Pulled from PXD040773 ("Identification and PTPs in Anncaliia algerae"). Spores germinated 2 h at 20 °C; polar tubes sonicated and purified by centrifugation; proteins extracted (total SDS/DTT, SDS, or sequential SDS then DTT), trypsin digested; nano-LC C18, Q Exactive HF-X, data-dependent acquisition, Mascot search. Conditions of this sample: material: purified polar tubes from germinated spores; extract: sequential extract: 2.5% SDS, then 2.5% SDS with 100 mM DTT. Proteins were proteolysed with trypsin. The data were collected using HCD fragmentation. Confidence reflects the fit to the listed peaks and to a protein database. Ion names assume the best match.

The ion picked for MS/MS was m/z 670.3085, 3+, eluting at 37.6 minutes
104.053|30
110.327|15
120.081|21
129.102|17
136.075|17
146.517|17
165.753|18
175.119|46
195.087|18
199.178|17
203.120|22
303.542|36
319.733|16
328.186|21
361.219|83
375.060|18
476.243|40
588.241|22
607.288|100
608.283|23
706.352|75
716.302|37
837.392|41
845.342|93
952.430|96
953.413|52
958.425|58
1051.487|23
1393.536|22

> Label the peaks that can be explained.
y1 +R 175.119, y3 +SV 361.219, y4 +D 476.243, y5 +M 607.288, y6 +V 706.352, y7 +M 837.392, y8 +D 952.430, y9 +V 1051.487, b2 +GH 195.087, b5 +YTE 588.241, b7 +GA 716.302, b8 +E 845.342, b9 +L 958.425, internal-LVD 328.186, immonium M 104.053, immonium Y 136.075

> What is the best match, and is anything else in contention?
GHYTEGAELVDMVMDSVR (prob. 99%)

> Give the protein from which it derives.
Tubulin beta chain (H312_01776, A0A059F0J8), residues 104 to 121.

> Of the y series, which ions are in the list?
y1, y3, y4, y5, y6, y7, y8 and y9.

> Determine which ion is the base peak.
The peak at m/z 607.288 is assigned to y5, which represents the last 5 residues (MDSVR), charge 1+.

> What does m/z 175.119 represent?
The peak at m/z 175.119 is the ion y1, which here means the last residue (R), charge 1+.